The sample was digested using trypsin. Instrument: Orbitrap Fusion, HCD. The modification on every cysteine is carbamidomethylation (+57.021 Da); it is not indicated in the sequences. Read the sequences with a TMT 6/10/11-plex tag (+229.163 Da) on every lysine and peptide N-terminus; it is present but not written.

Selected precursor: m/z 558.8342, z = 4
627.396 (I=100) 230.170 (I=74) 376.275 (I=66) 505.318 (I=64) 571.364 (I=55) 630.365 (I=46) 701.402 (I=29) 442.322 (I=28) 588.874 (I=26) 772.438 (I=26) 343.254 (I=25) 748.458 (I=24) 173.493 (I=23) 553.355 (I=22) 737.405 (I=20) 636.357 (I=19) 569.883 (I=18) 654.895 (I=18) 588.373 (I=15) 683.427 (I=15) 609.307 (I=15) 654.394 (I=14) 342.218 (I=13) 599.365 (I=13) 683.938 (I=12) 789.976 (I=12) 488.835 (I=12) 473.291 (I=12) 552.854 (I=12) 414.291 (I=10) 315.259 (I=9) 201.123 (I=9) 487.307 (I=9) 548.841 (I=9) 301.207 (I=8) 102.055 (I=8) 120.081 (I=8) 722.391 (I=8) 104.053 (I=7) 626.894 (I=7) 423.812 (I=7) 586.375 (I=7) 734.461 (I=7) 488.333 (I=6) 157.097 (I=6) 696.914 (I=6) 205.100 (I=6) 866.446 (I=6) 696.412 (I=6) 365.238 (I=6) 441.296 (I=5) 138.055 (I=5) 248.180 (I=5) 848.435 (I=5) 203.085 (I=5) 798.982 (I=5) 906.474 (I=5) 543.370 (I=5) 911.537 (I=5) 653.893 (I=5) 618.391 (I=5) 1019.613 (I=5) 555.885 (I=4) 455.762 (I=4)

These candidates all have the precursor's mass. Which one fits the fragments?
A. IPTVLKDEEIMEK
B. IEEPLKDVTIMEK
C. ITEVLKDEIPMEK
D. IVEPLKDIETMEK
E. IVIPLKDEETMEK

D
Totals of matched b and y ions: 6 for A, 5 for B, 5 for C, 13 for D and 10 for E.

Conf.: confident
Peaks accounted for:
  102.055 E immonium
  104.053 M immonium
  230.170 tag ion
  315.259 a1
  343.254 b1
  376.275 y1
  442.322 b2
  473.291 int(KD)
  487.307 y2-H2O
  505.318 y2
  543.370 a3
  553.355 b3-H2O
  569.883 b6²⁺
  571.364 b3
  586.375 int(LKD)
  618.391 b7-H2O²⁺
  627.396 b7²⁺
  636.357 y3
  683.427 int(PLKD)
  683.938 b8²⁺
  737.405 y4
  748.458 b9²⁺
  789.976 b10-H2O²⁺
  798.982 b10²⁺
  848.435 y5-H2O
  866.446 y5